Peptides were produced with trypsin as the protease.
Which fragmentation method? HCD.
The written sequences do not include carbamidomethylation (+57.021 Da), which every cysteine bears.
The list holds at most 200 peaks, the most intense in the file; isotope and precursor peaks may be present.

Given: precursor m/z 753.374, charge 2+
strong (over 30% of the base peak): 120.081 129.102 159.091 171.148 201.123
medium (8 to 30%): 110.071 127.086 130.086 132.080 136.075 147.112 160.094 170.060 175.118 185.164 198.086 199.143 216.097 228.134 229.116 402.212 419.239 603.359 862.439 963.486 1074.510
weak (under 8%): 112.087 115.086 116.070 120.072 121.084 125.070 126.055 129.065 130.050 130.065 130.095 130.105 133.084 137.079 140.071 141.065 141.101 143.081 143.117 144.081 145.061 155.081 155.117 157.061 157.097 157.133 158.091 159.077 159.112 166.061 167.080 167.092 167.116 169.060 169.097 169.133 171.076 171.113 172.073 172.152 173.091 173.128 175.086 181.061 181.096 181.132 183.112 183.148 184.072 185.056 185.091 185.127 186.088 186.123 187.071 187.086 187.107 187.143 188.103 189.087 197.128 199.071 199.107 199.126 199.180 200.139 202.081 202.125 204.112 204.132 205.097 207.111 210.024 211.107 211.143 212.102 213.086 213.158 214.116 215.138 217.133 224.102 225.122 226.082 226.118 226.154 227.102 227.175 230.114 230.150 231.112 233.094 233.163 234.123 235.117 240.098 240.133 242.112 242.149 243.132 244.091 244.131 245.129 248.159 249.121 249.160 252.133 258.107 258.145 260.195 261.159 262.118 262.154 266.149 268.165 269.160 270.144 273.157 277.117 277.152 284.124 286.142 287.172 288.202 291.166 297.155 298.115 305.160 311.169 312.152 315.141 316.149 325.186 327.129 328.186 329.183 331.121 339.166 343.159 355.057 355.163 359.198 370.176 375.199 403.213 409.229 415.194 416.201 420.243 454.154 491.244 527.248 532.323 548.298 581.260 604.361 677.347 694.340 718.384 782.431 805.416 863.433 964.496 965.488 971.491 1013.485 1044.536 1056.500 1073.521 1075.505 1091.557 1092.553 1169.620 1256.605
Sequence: DLWQTGSDALPFR 0.99
Chemical formula: C68H100N18O21
Share of listed intensity explained: 32%
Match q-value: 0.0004
Precursor neutral mass: 1504.733 Da
Stretches of unproven order: D1-L2, P11-F12
Fragment ions:
112.087 → Imm-R-NH3
120.081 → Imm-F
121.084 → Imm-F isotope
158.091 → y1-NH3
159.091 → Imm-W
160.094 → Imm-W isotope
175.118 → y1
201.123 → a2
202.125 → a2 isotope
211.107 → b2-H2O
229.116 → b2
305.160 → y2-NH3
331.121 → internal GSDA
402.212 → y3-NH3
403.213 → y3-NH3 isotope
415.194 → b3
419.239 → y3
420.243 → y3 isotope
532.323 → y4
603.359 → y5
604.361 → y5 isotope
718.384 → y6
805.416 → y7
862.439 → y8
963.486 → y9
964.496 → y9 isotope
1074.510 → y10-NH3
1075.505 → y10-NH3 isotope